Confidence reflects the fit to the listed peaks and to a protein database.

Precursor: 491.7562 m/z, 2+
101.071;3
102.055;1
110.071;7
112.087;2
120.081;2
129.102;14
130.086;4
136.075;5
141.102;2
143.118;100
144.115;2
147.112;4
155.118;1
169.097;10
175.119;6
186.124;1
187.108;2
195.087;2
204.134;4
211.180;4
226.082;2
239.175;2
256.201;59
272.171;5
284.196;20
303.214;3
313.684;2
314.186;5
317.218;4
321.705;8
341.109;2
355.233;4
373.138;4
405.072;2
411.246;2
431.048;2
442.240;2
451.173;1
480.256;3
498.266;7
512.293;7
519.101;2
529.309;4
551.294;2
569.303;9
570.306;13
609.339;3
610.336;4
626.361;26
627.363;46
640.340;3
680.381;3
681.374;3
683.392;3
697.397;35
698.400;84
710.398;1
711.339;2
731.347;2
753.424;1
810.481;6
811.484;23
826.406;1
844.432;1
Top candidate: [Gln->pyro-Glu]-QNDLTRPR [90%]
Modifications: cyclisation to pyroglutamate on the N-terminus
Molecular formula: C40H67N15O14
Intensity explained: 6%
Protein: AFG1-like ATPase (AFG1L, Q8WV93)
Protein positions: 318-325
Species: Homo sapiens
Order not shown by the fragments: Q1-N2, L4-R6
Assignments:
175.119 y1
272.171 y2
321.705 y5++
226.082 b2
341.109 b3
711.339 b6
411.246 y3-NH3
512.293 y4-NH3
101.071 Imm-Q
112.087 Imm-R-NH3

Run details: Species: Homo sapiens. Sample conditions: material: right atrium biopsy; clinical group: mitral valve regurgitation; fraction: 2. The protease used was trypsin. Fragment spectra were generated by HCD and measured on Q Exactive.